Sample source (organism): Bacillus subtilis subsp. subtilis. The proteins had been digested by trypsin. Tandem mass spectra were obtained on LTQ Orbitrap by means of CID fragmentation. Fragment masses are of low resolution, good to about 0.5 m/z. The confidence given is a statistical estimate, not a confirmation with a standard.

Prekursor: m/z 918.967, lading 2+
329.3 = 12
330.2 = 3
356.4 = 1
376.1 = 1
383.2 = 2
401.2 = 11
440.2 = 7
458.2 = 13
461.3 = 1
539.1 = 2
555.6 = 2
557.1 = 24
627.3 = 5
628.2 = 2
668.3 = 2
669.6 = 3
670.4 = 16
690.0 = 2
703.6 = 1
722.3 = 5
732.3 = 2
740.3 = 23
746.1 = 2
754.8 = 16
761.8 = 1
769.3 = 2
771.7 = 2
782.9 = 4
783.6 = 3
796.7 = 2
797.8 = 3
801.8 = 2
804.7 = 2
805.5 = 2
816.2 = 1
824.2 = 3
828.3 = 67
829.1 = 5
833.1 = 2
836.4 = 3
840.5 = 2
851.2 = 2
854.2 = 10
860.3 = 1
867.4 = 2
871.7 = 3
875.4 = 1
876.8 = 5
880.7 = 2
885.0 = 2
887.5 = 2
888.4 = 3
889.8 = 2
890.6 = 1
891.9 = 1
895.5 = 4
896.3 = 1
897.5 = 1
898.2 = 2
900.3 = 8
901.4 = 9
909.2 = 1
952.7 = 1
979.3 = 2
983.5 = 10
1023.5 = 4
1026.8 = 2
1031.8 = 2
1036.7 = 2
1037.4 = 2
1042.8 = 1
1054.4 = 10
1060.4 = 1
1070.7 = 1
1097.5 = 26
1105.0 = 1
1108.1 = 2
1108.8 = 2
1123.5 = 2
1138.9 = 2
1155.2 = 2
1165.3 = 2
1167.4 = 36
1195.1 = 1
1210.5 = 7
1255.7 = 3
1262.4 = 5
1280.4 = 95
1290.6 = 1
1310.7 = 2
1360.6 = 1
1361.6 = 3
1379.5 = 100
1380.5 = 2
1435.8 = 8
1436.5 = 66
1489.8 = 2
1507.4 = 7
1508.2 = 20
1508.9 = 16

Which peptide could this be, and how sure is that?
SELAPEINEALIVEFY [99%]

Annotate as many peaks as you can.
383.2: b4-18 | 401.2: b4 | 440.2: y3-18 | 458.2: y3 | 557.1: y4 | 627.3: b6 | 628.2: b6+i | 670.4: y5 | 722.3: b7-18 | 740.3: b7 | 854.2: b8 or y7 | 983.5: y8 or b9 | 1037.4: b10-17 | 1054.4: b10 | 1097.5: y9 | 1167.4: b11 | 1210.5: y10 | 1262.4: b12-18 | 1280.4: b12 | 1361.6: b13-18 | 1379.5: b13 | 1380.5: b13+i | 1436.5: y12 | 1508.9: b14

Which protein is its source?
Small ribosomal subunit protein uS4 (rpsD, P21466), residues 183 to 198.